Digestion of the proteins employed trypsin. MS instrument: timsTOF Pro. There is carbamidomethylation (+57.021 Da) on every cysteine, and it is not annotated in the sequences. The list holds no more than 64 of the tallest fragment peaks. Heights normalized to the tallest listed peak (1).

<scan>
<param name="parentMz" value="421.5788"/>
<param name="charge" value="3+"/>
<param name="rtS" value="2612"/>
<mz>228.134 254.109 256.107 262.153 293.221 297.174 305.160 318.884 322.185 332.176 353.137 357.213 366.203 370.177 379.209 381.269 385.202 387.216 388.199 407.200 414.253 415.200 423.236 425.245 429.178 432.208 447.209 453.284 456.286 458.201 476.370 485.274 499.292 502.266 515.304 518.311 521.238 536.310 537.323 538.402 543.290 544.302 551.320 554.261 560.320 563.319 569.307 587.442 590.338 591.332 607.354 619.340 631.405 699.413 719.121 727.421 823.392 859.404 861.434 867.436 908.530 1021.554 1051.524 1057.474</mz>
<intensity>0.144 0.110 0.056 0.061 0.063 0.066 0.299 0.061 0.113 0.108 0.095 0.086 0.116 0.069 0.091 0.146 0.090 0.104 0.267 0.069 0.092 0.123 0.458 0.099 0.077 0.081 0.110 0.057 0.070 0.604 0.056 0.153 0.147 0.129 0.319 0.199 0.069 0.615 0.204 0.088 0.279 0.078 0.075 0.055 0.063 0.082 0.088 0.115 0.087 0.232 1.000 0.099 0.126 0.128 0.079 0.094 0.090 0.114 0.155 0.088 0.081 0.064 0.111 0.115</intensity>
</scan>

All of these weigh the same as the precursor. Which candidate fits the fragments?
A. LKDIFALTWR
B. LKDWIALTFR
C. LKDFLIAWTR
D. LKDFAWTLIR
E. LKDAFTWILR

Answer: B
b and y ions matched to peaks: 2 for A, 8 for B, 2 for C, 2 for D and 2 for E.

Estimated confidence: near certain
Matched peaks: y2 at 322.19 | y3 at 423.24 | y4 at 536.31 | y5 at 607.35 | y8 at 1021.55 | b3 at 357.21 | b4 at 543.29 | b6 at 727.42 | y2-17 at 305.16 | y4-18 at 518.31 | y5-17 at 590.34 | y8-18^2+ at 502.27 | a6 at 699.41 | int. DWI at 415.20